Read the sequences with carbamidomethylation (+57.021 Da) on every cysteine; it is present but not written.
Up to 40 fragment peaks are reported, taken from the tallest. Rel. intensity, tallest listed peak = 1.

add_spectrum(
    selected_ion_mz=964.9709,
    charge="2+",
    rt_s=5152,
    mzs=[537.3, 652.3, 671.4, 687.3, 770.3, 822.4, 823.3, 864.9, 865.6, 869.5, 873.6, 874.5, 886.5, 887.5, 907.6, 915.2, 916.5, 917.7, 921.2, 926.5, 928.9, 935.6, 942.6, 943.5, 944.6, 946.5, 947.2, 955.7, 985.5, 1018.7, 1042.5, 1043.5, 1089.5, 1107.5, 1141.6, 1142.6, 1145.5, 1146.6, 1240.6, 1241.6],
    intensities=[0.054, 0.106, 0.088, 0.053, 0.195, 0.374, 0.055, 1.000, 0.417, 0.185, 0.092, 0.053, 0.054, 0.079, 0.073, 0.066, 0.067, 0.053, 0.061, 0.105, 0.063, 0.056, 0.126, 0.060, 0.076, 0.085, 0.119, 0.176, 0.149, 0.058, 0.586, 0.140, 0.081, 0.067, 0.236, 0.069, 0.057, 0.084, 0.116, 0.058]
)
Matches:
#1 SIPDEFVVGYGIDYAQR (prob. 99%)
Formula: C88H129N21O28; Monoisotopic mass: 1927.9316 Da; Precursor error: -2.3 ppm; Share of listed intensity explained: 70%; Observed mass: 1927.927 Da; Residues whose order the peaks leave open: S1-I2, P3-F6, G11-I12, Y14-R17
Ion assignments: 537.3 y4 | 652.3 y5 | 671.4 b6-H2O | 770.3 b7-H2O | 822.4 y7 | 823.3 y7 M+1 | 864.9 y15++ | 869.5 b8-H2O | 887.5 b8 | 916.5 a9 | 926.5 b9-H2O | 944.6 b9 | 985.5 y8 | 1042.5 y9 | 1043.5 y9 M+1 | 1089.5 b10-H2O | 1107.5 b10 | 1141.6 y10 | 1142.6 y10 M+1 | 1146.6 b11-H2O | 1240.6 y11 | 1241.6 y11 M+1

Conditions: Sample source (organism): Escherichia coli. Sample conditions: method: C18 nanoLC, Orbitrap Fusion Lumos, positive mode, DDA CID. The proteins underwent trypsin digestion. Fragmentation technique: CID. Fragment tolerance: 0.5 m/z.